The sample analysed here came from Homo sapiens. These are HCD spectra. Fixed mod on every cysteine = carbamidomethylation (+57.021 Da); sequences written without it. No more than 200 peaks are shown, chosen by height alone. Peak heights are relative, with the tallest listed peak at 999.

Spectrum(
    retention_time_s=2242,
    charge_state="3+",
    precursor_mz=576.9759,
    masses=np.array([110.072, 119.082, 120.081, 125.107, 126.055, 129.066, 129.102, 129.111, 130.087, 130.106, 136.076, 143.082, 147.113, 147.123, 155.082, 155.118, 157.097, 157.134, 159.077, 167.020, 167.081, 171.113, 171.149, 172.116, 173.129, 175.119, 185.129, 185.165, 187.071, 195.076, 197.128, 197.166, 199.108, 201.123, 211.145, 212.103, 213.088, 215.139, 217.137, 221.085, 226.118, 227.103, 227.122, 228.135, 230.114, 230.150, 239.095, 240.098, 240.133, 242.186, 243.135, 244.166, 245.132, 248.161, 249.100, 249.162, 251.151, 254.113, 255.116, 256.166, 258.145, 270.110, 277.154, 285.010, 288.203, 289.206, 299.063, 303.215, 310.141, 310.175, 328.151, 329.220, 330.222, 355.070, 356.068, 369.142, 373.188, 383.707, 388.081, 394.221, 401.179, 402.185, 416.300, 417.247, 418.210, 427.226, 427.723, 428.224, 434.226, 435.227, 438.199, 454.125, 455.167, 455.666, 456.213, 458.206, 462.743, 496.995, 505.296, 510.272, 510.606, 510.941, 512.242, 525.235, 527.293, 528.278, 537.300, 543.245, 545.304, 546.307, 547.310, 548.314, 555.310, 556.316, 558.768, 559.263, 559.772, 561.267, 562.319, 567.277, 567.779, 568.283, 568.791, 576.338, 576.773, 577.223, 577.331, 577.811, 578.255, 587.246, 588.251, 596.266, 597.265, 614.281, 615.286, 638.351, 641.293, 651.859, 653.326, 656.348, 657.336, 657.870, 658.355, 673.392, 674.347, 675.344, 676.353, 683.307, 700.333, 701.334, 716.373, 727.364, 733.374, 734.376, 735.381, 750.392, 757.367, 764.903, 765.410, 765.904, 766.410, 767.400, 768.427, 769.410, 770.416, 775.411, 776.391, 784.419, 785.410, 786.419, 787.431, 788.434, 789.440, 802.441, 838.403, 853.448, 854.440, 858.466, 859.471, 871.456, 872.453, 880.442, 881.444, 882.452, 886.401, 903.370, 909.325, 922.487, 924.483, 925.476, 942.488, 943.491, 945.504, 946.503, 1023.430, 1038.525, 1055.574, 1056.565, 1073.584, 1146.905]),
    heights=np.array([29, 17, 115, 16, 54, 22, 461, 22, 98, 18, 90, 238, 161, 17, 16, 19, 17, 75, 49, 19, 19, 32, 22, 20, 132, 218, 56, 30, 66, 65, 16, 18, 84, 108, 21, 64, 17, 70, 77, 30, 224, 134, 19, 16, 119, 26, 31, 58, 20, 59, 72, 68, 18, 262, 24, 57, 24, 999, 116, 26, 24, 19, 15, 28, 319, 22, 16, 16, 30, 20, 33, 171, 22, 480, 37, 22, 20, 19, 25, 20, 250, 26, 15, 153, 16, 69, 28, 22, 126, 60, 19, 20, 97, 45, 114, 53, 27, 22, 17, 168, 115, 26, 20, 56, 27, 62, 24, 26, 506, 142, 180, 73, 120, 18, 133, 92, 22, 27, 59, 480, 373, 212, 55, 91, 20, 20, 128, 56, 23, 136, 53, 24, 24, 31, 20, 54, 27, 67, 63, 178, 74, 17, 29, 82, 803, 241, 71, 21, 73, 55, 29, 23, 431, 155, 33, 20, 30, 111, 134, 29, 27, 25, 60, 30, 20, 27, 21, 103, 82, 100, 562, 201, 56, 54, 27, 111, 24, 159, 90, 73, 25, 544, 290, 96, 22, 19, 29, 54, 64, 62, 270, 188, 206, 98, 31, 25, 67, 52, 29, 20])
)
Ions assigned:
y1 175.119
y2 288.203
y3 417.247
y4 545.304
y5 674.347
y6 787.431
y6^2 394.221
y7 858.466
y8 945.504
b2 242.186
b3 329.220
b5 555.310
b7 784.419
b8 871.456
b9 942.488
b10 1055.574
y4-H2O 527.293
y4-NH3 528.278
b5-H2O 537.300
b6-H2O 638.351
b7-NH3 767.400
b7-H2O^2 383.707
b8-H2O 853.448
b8-H2O^2 427.226
b9-H2O 924.483
b9-H2O^2 462.743
internal PET-H2O 310.141
internal PET 328.151
internal PETQ 456.213
internal PETQS 543.245
internal PETQSA 614.281
y2 13C 289.206
b3 13C 330.222
y4 13C 546.307
b5 13C 556.316
internal PETQSA 13C 615.286
y5 13C 675.344
y5 13C2 676.353
y6 13C 788.434
y6 13C2 789.440
y7 13C 859.471
b8 13C 872.453
b9 13C 943.491
y8 13C 946.503
Possible sequences: {"KLSPETQSAIEQEIR": 0.99}
Modifications: none
Intensity explained: 31%
Bonds covered: 11 of 14
From protein: ATP-dependent zinc metalloprotease YME1L1 (YME1L1, Q96TA2)
Protein's organism: Homo sapiens
Measured neutral mass: 1727.906 Da